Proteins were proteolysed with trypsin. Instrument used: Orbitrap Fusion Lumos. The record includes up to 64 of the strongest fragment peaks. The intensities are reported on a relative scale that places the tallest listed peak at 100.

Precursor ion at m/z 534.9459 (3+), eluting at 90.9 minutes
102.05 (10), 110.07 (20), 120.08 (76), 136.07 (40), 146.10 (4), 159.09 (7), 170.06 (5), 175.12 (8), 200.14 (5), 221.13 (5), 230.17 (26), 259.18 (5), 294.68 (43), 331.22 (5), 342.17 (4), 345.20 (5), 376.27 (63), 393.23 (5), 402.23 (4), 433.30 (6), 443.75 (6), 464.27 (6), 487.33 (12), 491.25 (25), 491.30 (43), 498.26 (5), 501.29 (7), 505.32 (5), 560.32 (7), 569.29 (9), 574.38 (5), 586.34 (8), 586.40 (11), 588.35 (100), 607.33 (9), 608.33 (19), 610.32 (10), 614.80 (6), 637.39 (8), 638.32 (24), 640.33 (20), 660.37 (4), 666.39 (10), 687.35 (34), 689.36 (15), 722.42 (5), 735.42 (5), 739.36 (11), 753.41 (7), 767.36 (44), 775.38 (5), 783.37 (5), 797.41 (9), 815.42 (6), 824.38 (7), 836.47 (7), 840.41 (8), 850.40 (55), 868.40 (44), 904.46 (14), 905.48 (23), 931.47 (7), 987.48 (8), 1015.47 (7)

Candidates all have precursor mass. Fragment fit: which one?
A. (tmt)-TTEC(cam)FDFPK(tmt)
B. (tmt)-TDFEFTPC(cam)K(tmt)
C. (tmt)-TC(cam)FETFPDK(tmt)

Option C.

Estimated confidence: 99%
Assigned peaks: y1 376.27, y2 491.30, y3 588.35, y3++ 294.68, y4 735.42, y5 836.47, b1 331.22, b2 491.25, b3 638.32, b4 767.36, b5 868.40, b6 1015.47, b5-H2O 850.40, a3 610.32, a4 739.36, a5 840.41, a6 987.48, imm E 102.05, imm F 120.08, tag ion 230.17